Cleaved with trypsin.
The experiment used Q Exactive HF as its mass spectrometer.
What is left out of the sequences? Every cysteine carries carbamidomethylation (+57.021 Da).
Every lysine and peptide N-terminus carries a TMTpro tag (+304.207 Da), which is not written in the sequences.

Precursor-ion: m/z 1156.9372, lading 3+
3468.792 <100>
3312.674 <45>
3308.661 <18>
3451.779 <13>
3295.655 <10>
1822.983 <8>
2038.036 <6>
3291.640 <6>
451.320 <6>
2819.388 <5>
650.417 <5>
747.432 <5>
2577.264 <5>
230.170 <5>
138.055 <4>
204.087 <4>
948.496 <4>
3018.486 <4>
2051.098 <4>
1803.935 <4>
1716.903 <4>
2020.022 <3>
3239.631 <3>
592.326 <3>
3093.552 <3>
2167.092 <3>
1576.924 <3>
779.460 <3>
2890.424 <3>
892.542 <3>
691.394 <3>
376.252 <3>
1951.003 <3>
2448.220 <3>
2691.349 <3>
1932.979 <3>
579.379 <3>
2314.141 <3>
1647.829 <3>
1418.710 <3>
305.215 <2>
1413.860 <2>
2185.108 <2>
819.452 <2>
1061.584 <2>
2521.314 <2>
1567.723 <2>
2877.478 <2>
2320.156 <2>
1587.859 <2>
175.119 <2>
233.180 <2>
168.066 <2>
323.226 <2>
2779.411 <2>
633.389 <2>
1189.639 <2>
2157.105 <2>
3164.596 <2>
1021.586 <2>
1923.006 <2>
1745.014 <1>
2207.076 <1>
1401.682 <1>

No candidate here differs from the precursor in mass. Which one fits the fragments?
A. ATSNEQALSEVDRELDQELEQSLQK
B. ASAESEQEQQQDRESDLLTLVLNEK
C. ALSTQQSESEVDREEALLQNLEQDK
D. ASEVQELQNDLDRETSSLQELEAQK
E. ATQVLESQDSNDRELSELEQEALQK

Candidate D.

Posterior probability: 99%
Identified fragments:
* 305.215 = cleaved tag
* 376.252 = b1
* 451.320 = y1
* 579.379 = y2
* 592.326 = b3
* 633.389 = y3-NH3
* 650.417 = y3
* 691.394 = b4
* 779.460 = y4
* 819.452 = b5
* 892.542 = y5
* 948.496 = b6
* 1021.586 = y6
* 1061.584 = b7
* 1189.639 = b8
* 1401.682 = b10-NH3
* 1418.710 = b10
* 1822.983 = y13
* 2051.098 = y15
* 2207.076 = b17
* 2320.156 = b18
* 2448.220 = b19
* 2521.314 = y19
* 2577.264 = b20
* 2819.388 = b22
* 2877.478 = y22
* 2890.424 = b23
* 3018.486 = b24
* 3093.552 = y24
* 3468.792 = precursor